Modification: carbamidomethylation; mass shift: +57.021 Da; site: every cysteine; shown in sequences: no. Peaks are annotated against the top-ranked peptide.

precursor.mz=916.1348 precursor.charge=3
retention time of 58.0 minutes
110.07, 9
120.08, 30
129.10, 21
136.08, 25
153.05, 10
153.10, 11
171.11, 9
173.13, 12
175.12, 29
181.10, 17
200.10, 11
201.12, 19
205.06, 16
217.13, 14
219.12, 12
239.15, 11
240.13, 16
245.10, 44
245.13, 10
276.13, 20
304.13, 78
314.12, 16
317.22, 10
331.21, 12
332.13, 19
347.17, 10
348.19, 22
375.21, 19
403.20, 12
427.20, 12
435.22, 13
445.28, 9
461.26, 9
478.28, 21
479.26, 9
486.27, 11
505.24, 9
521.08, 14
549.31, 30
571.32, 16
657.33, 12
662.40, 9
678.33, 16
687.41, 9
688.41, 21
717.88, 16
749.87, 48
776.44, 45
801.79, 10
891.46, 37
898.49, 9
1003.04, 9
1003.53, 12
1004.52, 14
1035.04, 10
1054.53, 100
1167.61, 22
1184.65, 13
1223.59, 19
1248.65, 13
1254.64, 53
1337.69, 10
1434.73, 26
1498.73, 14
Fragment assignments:
* 175.12 = y1
* 331.21 = y3
* 478.28 = y4
* 549.31 = y5
* 662.40 = y6
* 776.44 = y7
* 891.46 = y8
* 1054.53 = y9
* 1167.61 = y10
* 1254.64 = y11
* 1498.73 = y13
* 749.87 = y13++
* 304.13 = b3
* 403.20 = b4
* 678.33 = b6
* 1004.52 = b9
* 1248.65 = b11
* 1337.69 = y12-CH4SO
* 1434.73 = y13-CH4SO
* 240.13 = b3-CH4SO
* 486.27 = b5-CH4SO
* 129.10 = a2
* 375.21 = a4
* 173.13 = int SI-CO
* 201.12 = int SI
* 205.06 = int GM(ox)
* 245.10 = int PM(ox)
* 276.13 = int FQ
* 314.12 = int PM(ox)S-H2O
* 332.13 = int PM(ox)S
* 120.08 = immonium F
* 136.08 = immonium Y
Best hit: VGM(ox)VFQKPTPFPM(ox)SIYDNIAFGVR
Conf.: 0.99
Modifications: oxidation on M3 and oxidation on M13 | Elemental formula: C127H192N30O34S2 | Theoretical neutral mass: 2745.3659 Da | Intensity explained: 69% | Bond coverage: 15 of 23 | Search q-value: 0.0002

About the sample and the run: The proteins underwent trypsin digestion. Instrument: Q Exactive; fragmentation: HCD.